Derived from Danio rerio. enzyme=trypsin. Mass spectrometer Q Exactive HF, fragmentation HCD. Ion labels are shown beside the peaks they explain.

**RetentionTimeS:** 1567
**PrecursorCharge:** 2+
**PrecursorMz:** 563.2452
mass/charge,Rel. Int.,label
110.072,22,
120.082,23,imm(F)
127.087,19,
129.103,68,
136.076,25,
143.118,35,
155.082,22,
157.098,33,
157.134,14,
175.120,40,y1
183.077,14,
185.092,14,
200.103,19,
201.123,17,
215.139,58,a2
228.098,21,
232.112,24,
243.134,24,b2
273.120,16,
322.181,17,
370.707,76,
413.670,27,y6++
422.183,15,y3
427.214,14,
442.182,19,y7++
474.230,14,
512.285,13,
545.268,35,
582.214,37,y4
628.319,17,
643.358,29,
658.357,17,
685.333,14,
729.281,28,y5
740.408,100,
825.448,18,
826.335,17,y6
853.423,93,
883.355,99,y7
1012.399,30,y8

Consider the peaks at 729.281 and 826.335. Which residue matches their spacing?
The separation is 97.054, consistent with proline (P) at residue mass 97.053.

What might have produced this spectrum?
IEGPFC(cam)SC(cam)R
Confidence: very high

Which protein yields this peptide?
Phospholipid scramblase (si:ch211-71m22.1, A5WVT4), residues 184 to 192.